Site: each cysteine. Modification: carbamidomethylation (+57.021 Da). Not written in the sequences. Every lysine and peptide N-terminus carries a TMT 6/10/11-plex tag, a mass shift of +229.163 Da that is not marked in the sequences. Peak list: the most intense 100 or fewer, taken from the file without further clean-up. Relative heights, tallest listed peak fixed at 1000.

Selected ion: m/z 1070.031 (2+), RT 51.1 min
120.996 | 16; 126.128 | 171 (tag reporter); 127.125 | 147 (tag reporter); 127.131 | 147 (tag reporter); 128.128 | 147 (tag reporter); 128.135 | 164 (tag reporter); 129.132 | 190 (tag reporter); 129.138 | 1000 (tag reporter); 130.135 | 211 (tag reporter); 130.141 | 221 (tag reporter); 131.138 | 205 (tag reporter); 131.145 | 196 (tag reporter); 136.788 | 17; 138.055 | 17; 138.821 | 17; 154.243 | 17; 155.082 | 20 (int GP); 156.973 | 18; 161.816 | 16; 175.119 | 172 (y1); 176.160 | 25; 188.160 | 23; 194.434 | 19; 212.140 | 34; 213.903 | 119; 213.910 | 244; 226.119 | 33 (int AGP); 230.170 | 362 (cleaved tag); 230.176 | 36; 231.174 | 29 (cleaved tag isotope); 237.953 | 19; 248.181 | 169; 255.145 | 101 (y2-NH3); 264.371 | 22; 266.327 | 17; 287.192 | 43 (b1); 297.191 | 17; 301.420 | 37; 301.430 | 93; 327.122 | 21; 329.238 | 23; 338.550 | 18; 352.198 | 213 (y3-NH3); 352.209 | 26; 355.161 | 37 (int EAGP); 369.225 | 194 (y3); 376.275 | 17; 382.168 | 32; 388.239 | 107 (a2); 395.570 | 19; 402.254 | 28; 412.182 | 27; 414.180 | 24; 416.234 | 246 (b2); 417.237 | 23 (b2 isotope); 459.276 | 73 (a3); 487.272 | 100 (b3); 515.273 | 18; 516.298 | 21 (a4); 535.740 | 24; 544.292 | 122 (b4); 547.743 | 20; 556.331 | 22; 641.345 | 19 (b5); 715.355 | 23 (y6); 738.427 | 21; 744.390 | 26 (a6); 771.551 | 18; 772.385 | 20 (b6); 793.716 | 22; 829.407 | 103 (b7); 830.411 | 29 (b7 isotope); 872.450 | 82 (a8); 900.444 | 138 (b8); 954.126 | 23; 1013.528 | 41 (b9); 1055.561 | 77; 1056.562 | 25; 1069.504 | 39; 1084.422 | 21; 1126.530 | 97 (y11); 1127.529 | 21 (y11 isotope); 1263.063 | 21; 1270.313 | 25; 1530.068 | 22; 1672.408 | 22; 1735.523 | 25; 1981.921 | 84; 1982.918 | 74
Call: GEAGPMGAIGPAGECSVPPR
Assignment confidence: 0.99
Modified residues: only the fixed ones; Molecular formula: C87[13C]4H148N25[15N]O29S2; Monoisotopic mass: 2138.0451 Da; Share of listed intensity explained: 74%; Cleavages seen: 12 of 19; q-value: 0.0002; Source protein: Complement C1q tumor necrosis factor-related protein 5 (C1qtnf5, Q8K479); Neutral mass: 2138.047 Da; Order taken from the database: G10-E14, C15-V17

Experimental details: Organism: Mus musculus. Protein cleavage by trypsin. Instrument: Q Exactive HF; fragmentation: HCD.